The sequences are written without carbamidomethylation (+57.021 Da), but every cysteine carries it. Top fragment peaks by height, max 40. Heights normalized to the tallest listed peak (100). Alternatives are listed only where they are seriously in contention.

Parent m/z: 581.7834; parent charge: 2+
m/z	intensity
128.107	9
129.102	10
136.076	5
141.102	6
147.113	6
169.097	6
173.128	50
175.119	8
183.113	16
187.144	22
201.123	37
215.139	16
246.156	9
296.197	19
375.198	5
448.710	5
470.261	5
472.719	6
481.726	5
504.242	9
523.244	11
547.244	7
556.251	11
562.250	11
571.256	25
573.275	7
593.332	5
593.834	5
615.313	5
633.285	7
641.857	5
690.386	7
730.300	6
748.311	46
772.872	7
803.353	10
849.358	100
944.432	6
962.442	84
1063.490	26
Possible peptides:
- VTLTS[+27.9949]EEEAR, 90%
Molecular formula: C47H79N13O21 | Monoisotopic mass: 1161.5513 Da | Mass error: +0.8 ppm | Share of listed intensity explained: 77% | Cleavages seen: 9 of 9 | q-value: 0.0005 | Source protein: L-lactate dehydrogenase A chain (LDHA, P00338) | Location: 306-315 | Protein's organism: Homo sapiens | Observed mass: 1161.552 Da
Fragment assignments: 173.128 [a2+]; 175.119 [y1+]; 183.113 [b2-H2O+]; 187.144 [internal TL-CO]; 201.123 [b2+]; 215.139 [internal TL]; 246.156 [y2+]; 296.197 [b3-H2O+]; 375.198 [y3+]; 472.719 [y8-H2O++]; 481.726 [y8++]; 504.242 [y4+]; 523.244 [y9-H2O++]; 573.275 [parent-NH3++]; 633.285 [y5+]; 730.300 [y6-H2O+]; 748.311 [y6+]; 849.358 [y7+]; 944.432 [y8-H2O+]; 962.442 [y8+]; 1063.490 [y9+]

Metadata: The origin of the sample is Homo sapiens. Experimental condition: material: laser-microdissected glomeruli from FFPE kidney allograft biopsy. Cleaved with trypsin. Instrument: Orbitrap Fusion Lumos.